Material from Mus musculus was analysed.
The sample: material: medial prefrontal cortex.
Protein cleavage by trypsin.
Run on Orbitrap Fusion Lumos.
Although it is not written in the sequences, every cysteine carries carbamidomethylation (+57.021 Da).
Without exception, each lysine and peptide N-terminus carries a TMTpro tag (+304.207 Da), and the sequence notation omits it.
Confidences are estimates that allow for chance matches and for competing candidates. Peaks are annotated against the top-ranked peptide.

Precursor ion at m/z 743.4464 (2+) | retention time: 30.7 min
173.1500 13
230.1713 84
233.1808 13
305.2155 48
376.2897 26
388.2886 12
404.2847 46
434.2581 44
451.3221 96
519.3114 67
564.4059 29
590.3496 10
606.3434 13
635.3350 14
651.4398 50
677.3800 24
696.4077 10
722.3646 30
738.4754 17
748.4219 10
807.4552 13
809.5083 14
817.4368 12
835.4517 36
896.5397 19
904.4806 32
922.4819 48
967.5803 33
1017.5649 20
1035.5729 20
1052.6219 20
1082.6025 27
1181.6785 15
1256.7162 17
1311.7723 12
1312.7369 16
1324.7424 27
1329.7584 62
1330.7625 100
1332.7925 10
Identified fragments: tag ion at 305.2155, b1 at 434.2581, y1 at 451.3221, y2 at 564.4059, b4 at 635.3350, y3 at 651.4398, b5 at 722.3646, a6 at 807.4552, b6-H2O at 817.4368, b6 at 835.4517, b7-H2O at 904.4806, b7 at 922.4819, b8-H2O at 1017.5649, b8 at 1035.5729, y8 at 1052.6219
Assignment: EGGSSLSIK
Certainty: near certain, 99%
Close rivals: none found
Mods: only the fixed ones | Theoretical neutral mass: 1484.8696 Da | Matched intensity: 42% | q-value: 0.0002 | Protein match: Insulin receptor (Insr, P15208) | Residues: 1334-1342 | Species: Mus musculus | Residues the ladder does not order: G2-S4